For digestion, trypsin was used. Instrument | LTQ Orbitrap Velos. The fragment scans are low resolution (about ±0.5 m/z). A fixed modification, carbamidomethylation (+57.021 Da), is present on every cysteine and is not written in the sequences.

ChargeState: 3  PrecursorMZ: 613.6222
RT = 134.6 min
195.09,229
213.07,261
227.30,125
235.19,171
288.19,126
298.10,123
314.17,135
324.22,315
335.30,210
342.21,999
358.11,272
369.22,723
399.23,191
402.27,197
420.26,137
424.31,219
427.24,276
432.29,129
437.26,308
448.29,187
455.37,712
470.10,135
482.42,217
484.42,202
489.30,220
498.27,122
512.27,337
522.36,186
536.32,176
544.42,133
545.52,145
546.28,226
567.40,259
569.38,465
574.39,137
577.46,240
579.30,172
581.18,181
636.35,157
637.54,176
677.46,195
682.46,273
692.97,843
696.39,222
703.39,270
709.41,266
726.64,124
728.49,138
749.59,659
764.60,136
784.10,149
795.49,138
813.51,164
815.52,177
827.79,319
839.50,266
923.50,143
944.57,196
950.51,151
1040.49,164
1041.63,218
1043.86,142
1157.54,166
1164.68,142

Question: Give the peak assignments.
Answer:
- 358.11: y3 +TTH
- 489.30: y4 +M
- 546.28: y5 +G
- 709.41: y6 +Y
- 923.50: y8 +DV
- 1157.54: y10 +PH
- 579.30: y10 2+
- 692.97: y13 2+ +GGI
- 749.59: y14 2+ +L
- 213.07: b2 +DP
- 342.21: b3 +E
- 455.37: b4 +L
- 512.27: b5 +G
- 569.38: b6 +G
- 682.46: b7 +I
- 324.22: b3-H2O
- 437.26: b4-H2O
- 314.17: a3
- 427.24: a4

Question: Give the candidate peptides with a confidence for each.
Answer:
#1 DPELGGIPHDVYGMTTH 99%

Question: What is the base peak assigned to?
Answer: m/z: 342.21 | Ion: b3 | Description: the first 3 residues (DPE), charge 1+

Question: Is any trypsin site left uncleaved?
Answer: The peptide contains none.

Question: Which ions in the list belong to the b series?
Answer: b2, b3, b4, b5, b6 and b7.